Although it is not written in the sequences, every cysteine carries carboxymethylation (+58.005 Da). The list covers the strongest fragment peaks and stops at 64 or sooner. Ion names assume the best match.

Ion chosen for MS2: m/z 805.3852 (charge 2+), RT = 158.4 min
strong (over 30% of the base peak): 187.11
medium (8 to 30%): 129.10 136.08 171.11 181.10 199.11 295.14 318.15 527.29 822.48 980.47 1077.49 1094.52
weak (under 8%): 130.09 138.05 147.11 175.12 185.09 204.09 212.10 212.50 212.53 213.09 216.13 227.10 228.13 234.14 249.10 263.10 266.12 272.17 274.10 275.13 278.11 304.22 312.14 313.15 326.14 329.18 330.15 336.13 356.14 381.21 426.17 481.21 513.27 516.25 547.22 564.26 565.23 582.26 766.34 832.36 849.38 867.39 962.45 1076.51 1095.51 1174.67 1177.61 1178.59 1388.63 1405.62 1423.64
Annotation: 187.11 is y2+ +PA, 318.15 is y3+ +M, 516.25 is y5+ +PT, 266.12 is b2+ +QH, 481.21 is b4+ +SQ, 582.26 is b5+ +T, 766.34 is b7+ +PS, 867.39 is b8+ +T, 980.47 is b9+ +L, 1094.52 is b10+ +N, 249.10 is b2-NH3+, 336.13 is b3-NH3+, 564.26 is b5-H2O+, 565.23 is b5-NH3+, 849.38 is b8-H2O+, 1076.51 is b10-H2O+, 1077.49 is b10-NH3+, 171.11 is TP-CO internal, 181.10 is TP-H2O internal, 185.09 is PS internal, 199.11 is TP internal, 212.10 is NP internal, 228.13 is LN internal, 295.14 is NPT-H2O internal, 312.14 is PTM-H2O internal, 313.15 is NPT internal, 329.18 is TLN internal, 330.15 is PTM internal, 513.27 is PSTLN internal
Proposed peptides:
  QHSQTPSTLNPTMPA (prob. 0.99)
Modified residues: none; Monoisotopic mass: 1608.7566 Da; Mass error: -0.5 ppm; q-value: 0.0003; Neutral mass: 1608.756 Da; Specificity: one end was not made by the enzyme; Residues the ladder does not order: Q1-H2, S3-Q4, P6-S7, P11-T12, P14-A15

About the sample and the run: Species in the dataset: Callithrix jacchus and Mus musculus. Sample conditions: health: normal; time: adult; extract: postsynaptic density fraction. The digest was prepared with trypsin. Spectra from Q Exactive HF-X, fragmentation method HCD.